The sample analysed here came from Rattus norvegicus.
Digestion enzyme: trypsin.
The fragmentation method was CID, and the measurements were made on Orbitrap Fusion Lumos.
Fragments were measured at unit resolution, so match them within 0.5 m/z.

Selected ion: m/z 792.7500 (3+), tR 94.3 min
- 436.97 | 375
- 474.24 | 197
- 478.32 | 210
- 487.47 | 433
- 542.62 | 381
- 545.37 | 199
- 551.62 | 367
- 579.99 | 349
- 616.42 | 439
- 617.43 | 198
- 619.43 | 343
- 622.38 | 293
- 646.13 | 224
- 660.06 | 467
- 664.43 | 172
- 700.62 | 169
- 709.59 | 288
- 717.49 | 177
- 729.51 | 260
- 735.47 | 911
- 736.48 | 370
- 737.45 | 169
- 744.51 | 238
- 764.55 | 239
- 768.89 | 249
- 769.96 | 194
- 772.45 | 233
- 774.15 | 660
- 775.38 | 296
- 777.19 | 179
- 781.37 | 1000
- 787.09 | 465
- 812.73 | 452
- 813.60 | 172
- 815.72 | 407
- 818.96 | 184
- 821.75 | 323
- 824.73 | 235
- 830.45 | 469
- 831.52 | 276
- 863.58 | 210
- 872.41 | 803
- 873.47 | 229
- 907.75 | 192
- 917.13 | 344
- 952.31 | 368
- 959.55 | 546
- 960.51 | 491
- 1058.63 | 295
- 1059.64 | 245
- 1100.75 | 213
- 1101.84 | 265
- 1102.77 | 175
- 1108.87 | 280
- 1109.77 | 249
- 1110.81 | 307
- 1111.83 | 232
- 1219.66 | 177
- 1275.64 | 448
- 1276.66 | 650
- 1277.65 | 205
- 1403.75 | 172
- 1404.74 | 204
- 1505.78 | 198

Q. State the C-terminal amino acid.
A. That is arginine (R).

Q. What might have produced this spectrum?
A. [TMTpro]-ESTIHTQGC[Carbamidomethyl]VETIAAWLR (prob. 99%)

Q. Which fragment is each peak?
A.
ion	m/z
b5^2	436.97
y3	474.24
b6^2	487.47
y4	545.37
b7^2	551.62
b8^2	579.99
y5	616.42
y5 isotope	617.43
y16^3	619.43
b3	622.38
b9^2	660.06
b10^2	709.59
b4-18	717.49
y6	729.51
b4	735.47
b4 isotope	736.48
b11^2	774.15
p-18^3	787.09
y14^2	821.75
b12^2	824.73
y7	830.45
y7 isotope	831.52
b5	872.41
b5 isotope	873.47
b15^2	952.31
y8	959.55
y9	1058.63
y9 isotope	1059.64
b17^2	1101.84
y11	1275.64
y12	1403.75

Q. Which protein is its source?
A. CD63 antigen (Cd63, P28648), residues 183 to 200 (shared; other genes: 1).